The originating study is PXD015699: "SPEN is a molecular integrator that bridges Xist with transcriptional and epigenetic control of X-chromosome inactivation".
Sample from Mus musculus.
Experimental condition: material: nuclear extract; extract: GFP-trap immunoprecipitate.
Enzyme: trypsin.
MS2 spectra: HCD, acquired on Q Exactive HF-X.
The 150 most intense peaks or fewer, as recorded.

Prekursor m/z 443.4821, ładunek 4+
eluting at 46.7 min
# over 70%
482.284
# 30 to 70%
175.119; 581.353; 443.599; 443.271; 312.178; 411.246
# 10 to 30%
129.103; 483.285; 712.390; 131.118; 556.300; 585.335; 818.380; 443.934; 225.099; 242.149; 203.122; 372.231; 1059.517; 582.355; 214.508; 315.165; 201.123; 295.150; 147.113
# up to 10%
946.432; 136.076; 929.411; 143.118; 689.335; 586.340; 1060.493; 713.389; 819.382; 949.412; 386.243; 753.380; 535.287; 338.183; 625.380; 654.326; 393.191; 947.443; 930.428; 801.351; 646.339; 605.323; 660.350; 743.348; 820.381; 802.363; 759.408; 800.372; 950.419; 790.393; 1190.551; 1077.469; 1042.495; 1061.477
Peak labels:
  175.12 y1
  312.18 y2
  411.25 y3
  482.28 y4
  581.35 y5
  712.39 y6
  242.15 b2
  660.35 b5
  759.41 b6
  1059.52 b9
  1190.55 b10
  295.15 y2-NH3
  1042.50 b9-NH3
  790.39 b14-NH3²⁺
  483.29 y4 isotope
  582.36 y5 isotope
  713.39 y6 isotope
Likeliest peptide: LQFRDVNGEMVAVHR (99%)
PTMs: none | Explained intensity: 46% | Protein match: DNA repair protein RAD50 (Rad50, P70388) | Protein's organism: Mus musculus | Measured neutral mass: 1769.899 Da | Residues whose order the peaks leave open: L1-Q2, F3-D5, N7-E9